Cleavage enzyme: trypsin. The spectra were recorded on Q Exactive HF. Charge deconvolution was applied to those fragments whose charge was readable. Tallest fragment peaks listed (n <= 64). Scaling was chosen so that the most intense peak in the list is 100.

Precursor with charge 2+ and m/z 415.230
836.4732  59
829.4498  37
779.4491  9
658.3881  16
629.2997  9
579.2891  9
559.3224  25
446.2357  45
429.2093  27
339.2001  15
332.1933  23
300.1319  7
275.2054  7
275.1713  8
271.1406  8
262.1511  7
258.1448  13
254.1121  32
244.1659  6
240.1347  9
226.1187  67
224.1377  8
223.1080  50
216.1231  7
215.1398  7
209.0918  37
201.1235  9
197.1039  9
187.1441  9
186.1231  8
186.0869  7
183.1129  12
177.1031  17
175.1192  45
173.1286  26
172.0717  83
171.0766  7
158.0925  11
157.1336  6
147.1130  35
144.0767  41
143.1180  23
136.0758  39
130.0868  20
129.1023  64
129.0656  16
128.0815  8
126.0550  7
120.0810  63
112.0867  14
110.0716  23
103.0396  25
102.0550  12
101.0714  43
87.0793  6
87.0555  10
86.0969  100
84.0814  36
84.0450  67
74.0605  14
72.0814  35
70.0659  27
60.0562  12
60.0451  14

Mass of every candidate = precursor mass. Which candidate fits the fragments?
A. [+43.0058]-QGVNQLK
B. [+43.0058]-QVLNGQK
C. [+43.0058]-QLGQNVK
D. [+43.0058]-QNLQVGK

Option B, [+43.0058]-QVLNGQK.

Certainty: strong
Fragment assignments: Imm-V = 72.0814, Imm-Q-NH3 = 84.0450, Imm-K-NH3 = 84.0814, Imm-L/I = 86.0969, Imm-N = 87.0555, Imm-Q = 101.0714, y1-H2O = 129.1023, y1-NH3 = 130.0868, a1 = 144.0767, y1 = 147.1130, b1 = 172.0717, b2-NH3 = 254.1121, y2-NH3 = 258.1448, b2 = 271.1406, y2 = 275.1713, internal-NGQ = 300.1319, y3 = 332.1933, y4-NH3 = 429.2093, y4 = 446.2357, y5 = 559.3224, y6 = 658.3881, prec = 829.4498